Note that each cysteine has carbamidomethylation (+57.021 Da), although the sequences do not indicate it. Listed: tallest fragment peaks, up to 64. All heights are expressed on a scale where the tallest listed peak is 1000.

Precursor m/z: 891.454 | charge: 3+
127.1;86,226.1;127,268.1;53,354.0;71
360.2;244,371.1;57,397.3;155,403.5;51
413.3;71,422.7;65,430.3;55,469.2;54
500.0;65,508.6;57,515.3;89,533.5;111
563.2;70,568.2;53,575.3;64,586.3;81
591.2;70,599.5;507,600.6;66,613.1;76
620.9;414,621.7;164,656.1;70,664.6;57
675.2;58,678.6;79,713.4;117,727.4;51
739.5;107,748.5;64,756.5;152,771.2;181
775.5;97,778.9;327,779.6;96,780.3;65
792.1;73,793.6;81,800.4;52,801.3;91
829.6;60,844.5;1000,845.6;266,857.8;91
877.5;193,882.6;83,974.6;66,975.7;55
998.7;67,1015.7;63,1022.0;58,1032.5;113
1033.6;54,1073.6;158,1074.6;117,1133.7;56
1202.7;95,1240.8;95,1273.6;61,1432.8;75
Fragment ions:
y5	533.5
y8	844.5
y8^2	422.7
y9	1015.7
y9^2	508.6
y11	1240.8
y11^2	620.9
y12^2	678.6
y14^2	800.4
b6	675.2
b9	974.6
b10	1073.6
b13	1432.8
y5-H2O	515.3
y9-NH3	998.7
b14-H2O^2	756.5
a7	775.5
y8 M+1	845.6
b10 M+1	1074.6
First choice: ADITCNKNGVPFDPQK[Carbamyl]PTITSGIR
Confidence in the match: 0.40
Precursor neutral mass: 2671.340 Da

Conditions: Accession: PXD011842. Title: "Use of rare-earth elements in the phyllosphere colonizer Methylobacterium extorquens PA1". Source species: Methylorubrum extorquens PA1. Protease used: trypsin. The measurements used Orbitrap Fusion as the mass spectrometer and HCD for fragmentation. Fragment m/z values are accurate only to about 0.5.